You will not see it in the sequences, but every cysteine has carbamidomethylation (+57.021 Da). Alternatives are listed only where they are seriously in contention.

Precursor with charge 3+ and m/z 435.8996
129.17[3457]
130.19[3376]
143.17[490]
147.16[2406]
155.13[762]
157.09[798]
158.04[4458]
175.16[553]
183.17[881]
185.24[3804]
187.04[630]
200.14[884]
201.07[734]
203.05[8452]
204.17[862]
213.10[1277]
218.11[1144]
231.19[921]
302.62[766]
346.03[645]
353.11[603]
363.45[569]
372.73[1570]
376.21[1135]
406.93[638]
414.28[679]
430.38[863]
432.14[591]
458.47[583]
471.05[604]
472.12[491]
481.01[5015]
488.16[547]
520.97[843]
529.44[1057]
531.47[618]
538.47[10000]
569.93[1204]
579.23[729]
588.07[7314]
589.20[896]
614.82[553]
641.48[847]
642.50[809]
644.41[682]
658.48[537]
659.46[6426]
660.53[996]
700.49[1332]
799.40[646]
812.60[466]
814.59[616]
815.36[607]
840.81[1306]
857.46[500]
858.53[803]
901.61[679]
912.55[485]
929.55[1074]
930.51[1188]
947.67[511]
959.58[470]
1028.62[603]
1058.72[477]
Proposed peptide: MVDTDRIVGTAK
Certainty: 99%
Chemical formula: C54H96N16O19S; Error: +0.9 ppm; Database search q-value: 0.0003; Source protein: CsbD-like domain-containing protein (BK022_13120, A0A1S1P3S1); Position in protein: 1-12; Protein's organism: Methylorubrum extorquens; Neutral mass: 1304.677 Da
Ion assignments:
mz,ion
538.47,y10²⁺
203.05,a2
588.07,y11²⁺
481.01,y9²⁺
129.17,y1-H2O
147.16,y1
372.73,y7²⁺
213.10,b2-H2O
930.51,b8
218.11,y2
376.21,y4
529.44,y10-H2O²⁺
231.19,b2
200.14,y2-H2O
430.38,y8²⁺
346.03,b3
912.55,b8-H2O

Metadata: Sampled organism(s): Methylorubrum extorquens PA1. Conditions of this sample: strain: PA1; material: bacterial cells. The proteins underwent trypsin digestion. Instrument used: Orbitrap Fusion. Fragmentation used: HCD. Expect fragment mass errors of up to 0.5 m/z.